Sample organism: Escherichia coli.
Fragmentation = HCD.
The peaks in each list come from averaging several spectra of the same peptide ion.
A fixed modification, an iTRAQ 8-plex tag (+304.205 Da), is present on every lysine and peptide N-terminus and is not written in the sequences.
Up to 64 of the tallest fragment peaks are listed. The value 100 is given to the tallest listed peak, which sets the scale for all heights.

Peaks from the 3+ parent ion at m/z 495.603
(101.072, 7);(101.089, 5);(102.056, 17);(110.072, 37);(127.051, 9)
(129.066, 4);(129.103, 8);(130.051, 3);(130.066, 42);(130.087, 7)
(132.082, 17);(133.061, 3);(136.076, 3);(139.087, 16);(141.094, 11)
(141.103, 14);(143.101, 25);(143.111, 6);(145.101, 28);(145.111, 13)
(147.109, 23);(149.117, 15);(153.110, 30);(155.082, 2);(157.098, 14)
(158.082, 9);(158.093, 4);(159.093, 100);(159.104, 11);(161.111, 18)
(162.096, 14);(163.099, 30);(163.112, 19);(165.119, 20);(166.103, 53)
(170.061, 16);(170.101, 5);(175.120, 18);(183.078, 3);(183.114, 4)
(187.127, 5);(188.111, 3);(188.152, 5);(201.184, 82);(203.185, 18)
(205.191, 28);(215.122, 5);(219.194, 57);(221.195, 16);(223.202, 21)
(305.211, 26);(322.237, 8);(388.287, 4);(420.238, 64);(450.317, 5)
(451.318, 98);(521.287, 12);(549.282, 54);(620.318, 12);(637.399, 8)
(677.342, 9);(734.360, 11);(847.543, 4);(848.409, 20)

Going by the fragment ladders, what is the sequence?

The precursor ion at m/z 495.603 carries charge 3+, so its neutral mass is 1483.787 Da.

b series from the N-terminal end, starting value H+ (1.007):
b1 420.238: +419.231 = D with the terminal +304.21
b2 549.282: +129.044 = E
b3 620.318: +71.036 = A
b4 677.342: +57.024 = G
b5 734.360: +57.018 = G
b6 848.409: +114.049 = N
MH+ less water exceeds the last b ion by 618.37, corresponding to possibly K(+304.21) + W (order not shown)

What the steps support is DEAGGN(618.37 Da); they leave the rest open.

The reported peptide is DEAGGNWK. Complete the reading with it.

618.37: WK(+304.21), 618.380 by calculation
Whole peptide: calculated 1483.788 Da, measured 1483.787.

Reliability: high
Fragment annotation: 102.056 = immonium E; 159.093 = immonium W; 305.211 = cleaved tag; 420.238 = b1; 451.318 = y1; 521.287 = a2; 549.282 = b2; 620.318 = b3; 637.399 = y2; 677.342 = b4; 734.360 = b5; 848.409 = b6